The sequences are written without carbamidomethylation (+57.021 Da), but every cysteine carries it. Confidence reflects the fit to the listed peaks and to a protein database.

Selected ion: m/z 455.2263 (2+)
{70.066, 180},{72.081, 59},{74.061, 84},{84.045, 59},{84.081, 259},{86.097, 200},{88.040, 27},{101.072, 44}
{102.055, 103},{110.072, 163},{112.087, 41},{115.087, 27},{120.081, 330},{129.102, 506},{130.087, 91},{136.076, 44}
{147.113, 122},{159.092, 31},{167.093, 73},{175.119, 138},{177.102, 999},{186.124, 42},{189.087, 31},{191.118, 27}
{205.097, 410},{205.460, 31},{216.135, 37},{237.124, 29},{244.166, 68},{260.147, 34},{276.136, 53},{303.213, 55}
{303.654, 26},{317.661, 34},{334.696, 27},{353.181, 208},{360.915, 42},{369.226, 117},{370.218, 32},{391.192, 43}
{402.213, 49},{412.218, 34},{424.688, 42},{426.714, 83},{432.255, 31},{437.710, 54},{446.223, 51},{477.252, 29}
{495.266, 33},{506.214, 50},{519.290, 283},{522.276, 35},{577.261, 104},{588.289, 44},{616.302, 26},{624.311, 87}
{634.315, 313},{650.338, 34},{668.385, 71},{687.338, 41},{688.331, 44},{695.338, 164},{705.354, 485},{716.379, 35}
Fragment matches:
147.113  y1+ +K
303.213  y2+ +R
432.255  y3+ +E
519.290  y4+ +S
260.147  y4++
634.315  y5+ +D
317.661  y5++
705.354  y6+ +A
353.181  y6++
426.714  y7++ +F
205.097  b2+ +GF
276.136  b3+ +A
129.102  y1-H2O+
130.087  y1-NH3+
616.302  y5-H2O+
687.338  y6-H2O+
688.331  y6-NH3+
177.102  a2+
446.223  prec-H2O++
84.045  E-H2O immonium
84.081  K-NH3 immonium
88.040  D immonium
102.055  E immonium
112.087  R-NH3 immonium
120.081  F immonium
Sequence: GFADSERK
Assignment confidence: very strong, 99%
Modifications: none
Calculated mass: 908.4352 Da
Precursor mass error: +3.1 ppm
Measured neutral mass: 908.438 Da
Residues whose order the peaks leave open: none

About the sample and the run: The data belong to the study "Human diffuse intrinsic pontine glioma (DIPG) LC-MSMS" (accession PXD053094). The analysed material came from Homo sapiens. Whole-cell lysates of DIPG cells immunoprecipitated with anti-Flag affinity gel, eluates run on SDS-PAGE, Coomassie-stained bands excised, in-gel digested and analysed by LC-MS/MS on a Q Exactive HF; database search against human UniProt at 1% FDR. Recorded for this sample: material: anti-Flag immunoprecipitate from whole-cell lysate; extract: Flag affinity pull-down, SDS-PAGE gel bands. Proteolytic enzyme: trypsin. Which instrument and fragmentation? Q Exactive HF and HCD.